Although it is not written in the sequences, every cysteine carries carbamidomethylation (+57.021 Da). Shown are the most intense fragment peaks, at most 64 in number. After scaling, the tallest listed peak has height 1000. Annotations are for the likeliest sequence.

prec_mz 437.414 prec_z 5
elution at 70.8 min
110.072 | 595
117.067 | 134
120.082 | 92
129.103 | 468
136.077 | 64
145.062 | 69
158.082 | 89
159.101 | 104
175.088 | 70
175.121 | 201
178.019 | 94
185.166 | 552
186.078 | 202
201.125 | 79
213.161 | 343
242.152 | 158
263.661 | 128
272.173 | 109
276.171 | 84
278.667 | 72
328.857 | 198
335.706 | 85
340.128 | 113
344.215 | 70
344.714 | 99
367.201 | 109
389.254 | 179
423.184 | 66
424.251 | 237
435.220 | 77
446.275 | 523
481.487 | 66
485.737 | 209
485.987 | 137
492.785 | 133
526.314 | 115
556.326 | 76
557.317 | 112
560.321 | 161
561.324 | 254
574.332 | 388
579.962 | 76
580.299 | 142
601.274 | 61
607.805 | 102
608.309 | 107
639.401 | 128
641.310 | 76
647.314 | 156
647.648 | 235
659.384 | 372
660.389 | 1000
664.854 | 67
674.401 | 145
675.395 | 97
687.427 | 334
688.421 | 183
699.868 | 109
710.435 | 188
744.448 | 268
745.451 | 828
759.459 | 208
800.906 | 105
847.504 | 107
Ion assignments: 175.121 y1 +R | 276.171 y2 +T | 389.254 y3 +L | 526.314 y4 +H | 263.661 y4²⁺ | 639.401 y5 +L | 710.435 y6 +A | 847.504 y7 +H | 424.251 y7²⁺ | 492.785 y8²⁺ +H | 328.857 y8³⁺ | 367.201 y9³⁺ +D | 607.805 y10²⁺ +D | 699.868 y12²⁺ +AL | 800.906 y13²⁺ +W[+15.9949] | 579.962 y14³⁺ +H | 647.314 y16³⁺ +SD | 145.062 b2 +SG | 117.067 a2 | 340.128 internal-SDH | 110.072 immonium H | 580.299 y14³⁺ 13C | 608.309 y10²⁺ 13C | 647.648 y16³⁺ 13C
Best hit: SGVSDHW[+15.9949]ALDDHHALHLTR - probable, 85%; else none of these - unlikely, 15%
Chemical formula: C94H139N31O30
Protein match: Methylcrotonoyl-CoA carboxylase beta chain, mitochondrial (MCCC2, Q9HCC0)
Residues: 270-288

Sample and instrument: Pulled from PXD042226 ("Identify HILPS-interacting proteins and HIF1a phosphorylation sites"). The sample material stems from Homo sapiens. Recorded for this sample: material: RNA pull-down eluate; treatment: bait: biotinylated sense HILPS RNA. Enzyme: trypsin. Fragment spectra were generated by HCD and measured on Q Exactive.